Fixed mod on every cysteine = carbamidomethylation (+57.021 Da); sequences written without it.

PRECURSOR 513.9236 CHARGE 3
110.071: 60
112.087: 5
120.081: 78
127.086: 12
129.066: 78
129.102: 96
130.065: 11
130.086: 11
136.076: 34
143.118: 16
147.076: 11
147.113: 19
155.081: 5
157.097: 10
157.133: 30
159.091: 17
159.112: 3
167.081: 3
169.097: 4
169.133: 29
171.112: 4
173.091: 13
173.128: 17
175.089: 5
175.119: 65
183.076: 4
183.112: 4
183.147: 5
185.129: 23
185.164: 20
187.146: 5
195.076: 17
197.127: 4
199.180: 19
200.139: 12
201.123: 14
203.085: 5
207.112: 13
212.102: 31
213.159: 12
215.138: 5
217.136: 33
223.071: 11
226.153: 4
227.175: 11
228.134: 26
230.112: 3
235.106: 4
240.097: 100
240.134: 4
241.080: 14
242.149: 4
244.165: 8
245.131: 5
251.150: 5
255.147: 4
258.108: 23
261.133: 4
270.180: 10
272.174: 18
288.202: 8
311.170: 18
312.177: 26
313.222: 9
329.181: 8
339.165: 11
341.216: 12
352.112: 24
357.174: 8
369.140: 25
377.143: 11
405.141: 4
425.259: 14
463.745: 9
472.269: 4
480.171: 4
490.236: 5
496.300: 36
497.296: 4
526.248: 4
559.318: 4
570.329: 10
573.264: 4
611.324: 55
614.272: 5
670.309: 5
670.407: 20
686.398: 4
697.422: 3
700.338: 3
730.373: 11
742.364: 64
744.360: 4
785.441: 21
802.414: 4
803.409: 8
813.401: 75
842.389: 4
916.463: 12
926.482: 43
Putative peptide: EQEAGVLAMDALHR (very high)
Modified residues: none | Explained intensity: 39% | Source protein: TATA-binding protein-associated factor 172 (BTAF1, O14981) | Protein positions: 1481-1494 | Species: Homo sapiens | Observed mass: 1538.749 Da
What each peak is: 240.097 (b2-18), 813.401 (y7), 175.119 (y1), 742.364 (y6), 110.071 (imm H), 611.324 (y5), 926.482 (y8), 496.300 (y4), 312.177 (y2), 228.134 (internal AGV), 369.140 (b3-18), 258.108 (b2), 425.259 (y3), 241.080 (b2-17), 341.216 (internal AGVL), 270.180 (internal GVL), 463.745 (y8^2), 357.174 (internal EAGV), 112.087 (imm R-17), 614.272 (b6), 230.112 (a2)

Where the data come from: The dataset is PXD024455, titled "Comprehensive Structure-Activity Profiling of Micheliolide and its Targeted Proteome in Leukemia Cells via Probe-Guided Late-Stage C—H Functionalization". Species of origin: Homo sapiens. Experimental condition: strain: M9-ENL1; material: cell lysate; extract: neutravidin pull-down with biotinylated micheliolide probe. Digest: trypsin. Instrument: Q Exactive Plus, HCD.